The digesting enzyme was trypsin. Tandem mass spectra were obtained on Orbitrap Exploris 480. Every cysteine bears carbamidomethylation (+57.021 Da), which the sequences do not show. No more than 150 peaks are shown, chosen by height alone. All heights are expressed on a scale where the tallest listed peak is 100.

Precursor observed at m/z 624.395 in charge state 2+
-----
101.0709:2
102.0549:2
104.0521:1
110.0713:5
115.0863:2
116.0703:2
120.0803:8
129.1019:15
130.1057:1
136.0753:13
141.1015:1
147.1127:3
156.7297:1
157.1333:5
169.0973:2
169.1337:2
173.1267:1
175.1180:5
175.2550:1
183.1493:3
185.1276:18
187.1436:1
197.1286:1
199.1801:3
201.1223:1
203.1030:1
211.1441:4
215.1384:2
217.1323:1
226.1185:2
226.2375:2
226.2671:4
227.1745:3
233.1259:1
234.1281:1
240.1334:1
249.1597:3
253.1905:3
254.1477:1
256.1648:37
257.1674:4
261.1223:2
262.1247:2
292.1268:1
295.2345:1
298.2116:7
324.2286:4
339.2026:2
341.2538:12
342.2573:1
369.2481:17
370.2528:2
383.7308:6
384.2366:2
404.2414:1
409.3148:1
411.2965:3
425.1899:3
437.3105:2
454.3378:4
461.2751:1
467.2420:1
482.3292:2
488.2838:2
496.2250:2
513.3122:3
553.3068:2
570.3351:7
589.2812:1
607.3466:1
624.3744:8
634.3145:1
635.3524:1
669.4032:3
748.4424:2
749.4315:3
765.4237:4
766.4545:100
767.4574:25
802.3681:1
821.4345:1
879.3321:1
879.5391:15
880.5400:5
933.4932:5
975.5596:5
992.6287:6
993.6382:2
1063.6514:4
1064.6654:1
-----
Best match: LAALLPVGPGALR (0.99)
Monoisotopic mass: 1246.7761 Da | Intensity explained: 70% | Backbone bonds with an ion: 8 of 12 | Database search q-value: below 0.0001 | Stretches of unproven order: L1-A2, P9-L12
Ions assigned:
175.1180 y1
513.3122 y5
570.3351 y6
669.4032 y7
766.4545 y8
383.7308 y8^2
879.5391 y9
992.6287 y10
1063.6514 y11
185.1276 b2
256.1648 b3
369.2481 b4
482.3292 b5
553.3068 y6-NH3
749.4315 y8-NH3
157.1333 a2
341.2538 a4
454.3378 a5
169.1337 int PV-CO
183.1493 int LP-CO
197.1286 int PV
199.1801 int LL-CO
211.1441 int LP
226.1185 int PGA
227.1745 int LL
254.1477 int PVG
298.2116 int ALL
324.2286 int LLP
339.2026 int PGAL
257.1674 b3 13C
342.2573 a4 13C
370.2528 b4 13C
767.4574 y8 13C
880.5400 y9 13C
993.6382 y10 13C